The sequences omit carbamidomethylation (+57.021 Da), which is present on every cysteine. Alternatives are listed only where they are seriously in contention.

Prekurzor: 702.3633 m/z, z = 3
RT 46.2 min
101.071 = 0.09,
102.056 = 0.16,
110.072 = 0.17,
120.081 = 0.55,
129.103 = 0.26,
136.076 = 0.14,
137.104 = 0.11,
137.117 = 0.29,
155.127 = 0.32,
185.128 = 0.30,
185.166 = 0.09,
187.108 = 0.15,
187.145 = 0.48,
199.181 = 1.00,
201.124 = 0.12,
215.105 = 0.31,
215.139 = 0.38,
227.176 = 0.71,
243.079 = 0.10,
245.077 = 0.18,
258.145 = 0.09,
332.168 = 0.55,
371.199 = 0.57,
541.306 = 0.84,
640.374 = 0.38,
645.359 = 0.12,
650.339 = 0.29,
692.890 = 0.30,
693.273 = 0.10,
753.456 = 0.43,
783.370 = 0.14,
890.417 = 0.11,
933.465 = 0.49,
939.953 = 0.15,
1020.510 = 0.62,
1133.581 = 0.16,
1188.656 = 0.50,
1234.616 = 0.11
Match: LLVDVDESTLSPEEQK(+8)ER(+10) (confidence 0.90)
PTMs: a heavy SILAC label on K16 and a heavy SILAC label on R18
Calculated monoisotopic mass: 2104.0655 Da
Matched intensity: 34%
Backbone bonds with an ion: 8 of 17
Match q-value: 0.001
Measured neutral mass: 2104.068 Da
Order not shown by the fragments: D4-V5, D6-S8, P12-E17
Annotation:
101.071 = 0.09 imm(Q),
102.056 = 0.16 imm(E),
110.072 = 0.17 unknown,
120.081 = 0.55 unknown,
129.103 = 0.26 unknown,
136.076 = 0.14 unknown,
137.104 = 0.11 unknown,
137.117 = 0.29 unknown,
155.127 = 0.32 unknown,
185.128 = 0.30 y1,
185.166 = 0.09 unknown,
187.108 = 0.15 unknown,
187.145 = 0.48 unknown,
199.181 = 1.00 a2,
201.124 = 0.12 unknown,
215.105 = 0.31 unknown,
215.139 = 0.38 unknown,
227.176 = 0.71 b2,
243.079 = 0.10 unknown,
245.077 = 0.18 unknown,
258.145 = 0.09 unknown,
332.168 = 0.55 unknown,
371.199 = 0.57 unknown,
541.306 = 0.84 unknown,
640.374 = 0.38 unknown,
645.359 = 0.12 unknown,
650.339 = 0.29 unknown,
692.890 = 0.30 unknown,
693.273 = 0.10 unknown,
753.456 = 0.43 unknown,
783.370 = 0.14 y13^2,
890.417 = 0.11 y15^2,
933.465 = 0.49 y7,
939.953 = 0.15 y16^2,
1020.510 = 0.62 y8,
1133.581 = 0.16 y9,
1188.656 = 0.50 unknown,
1234.616 = 0.11 y10

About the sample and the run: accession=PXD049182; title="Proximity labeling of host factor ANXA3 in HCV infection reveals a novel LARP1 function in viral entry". Sample details: organism: Homo sapiens; hepatitis C virus; strain: Huh7.5; material: cell lysate streptavidin pull-down; extract: biotinylated proteins, streptavidin enrichment, in-gel trypsin digest. Proteins were digested with trypsin. Instrument: Q Exactive, HCD.